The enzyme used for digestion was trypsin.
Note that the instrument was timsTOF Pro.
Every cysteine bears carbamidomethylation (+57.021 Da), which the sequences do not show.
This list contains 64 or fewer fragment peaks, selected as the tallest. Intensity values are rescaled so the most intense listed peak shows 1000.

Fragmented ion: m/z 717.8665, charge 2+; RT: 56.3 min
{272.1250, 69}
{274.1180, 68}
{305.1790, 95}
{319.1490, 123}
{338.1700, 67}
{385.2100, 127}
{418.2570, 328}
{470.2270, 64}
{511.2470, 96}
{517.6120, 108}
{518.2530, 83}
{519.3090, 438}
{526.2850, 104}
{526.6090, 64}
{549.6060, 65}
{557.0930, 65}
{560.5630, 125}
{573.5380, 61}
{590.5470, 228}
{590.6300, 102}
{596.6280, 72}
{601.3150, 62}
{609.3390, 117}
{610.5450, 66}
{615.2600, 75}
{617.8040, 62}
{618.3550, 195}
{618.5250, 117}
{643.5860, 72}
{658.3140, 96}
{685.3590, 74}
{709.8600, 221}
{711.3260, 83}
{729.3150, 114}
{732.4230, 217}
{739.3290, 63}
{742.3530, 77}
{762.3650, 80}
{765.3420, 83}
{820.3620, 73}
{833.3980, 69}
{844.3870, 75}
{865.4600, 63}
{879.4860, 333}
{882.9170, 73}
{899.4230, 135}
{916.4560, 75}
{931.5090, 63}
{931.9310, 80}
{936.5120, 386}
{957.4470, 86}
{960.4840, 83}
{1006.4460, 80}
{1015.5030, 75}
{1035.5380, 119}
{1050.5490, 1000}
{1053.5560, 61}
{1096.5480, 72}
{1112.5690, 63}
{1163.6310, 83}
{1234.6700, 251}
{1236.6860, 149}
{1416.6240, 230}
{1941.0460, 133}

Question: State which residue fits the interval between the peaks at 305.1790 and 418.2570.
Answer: The gap comes to 113.0780. The residue that fits is leucine or isoleucine (L/I), residue mass 113.0841.

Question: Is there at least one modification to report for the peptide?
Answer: No modification to report.

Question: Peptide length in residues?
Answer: A total of 14 residues.

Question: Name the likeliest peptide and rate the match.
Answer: AEALNGFNVTIASK [90%]

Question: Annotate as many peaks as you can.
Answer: 272.1250: b3, 305.1790: y3, 385.2100: b4, 418.2570: y4, 519.3090: y5, 732.4230: y7, 879.4860: y8, 899.4230: b9-17, 916.4560: b9, 936.5120: y9, 1050.5490: y10, 1112.5690: b11-18, 1163.6310: y11, 1234.6700: y12

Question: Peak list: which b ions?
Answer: b3, b4 and b9.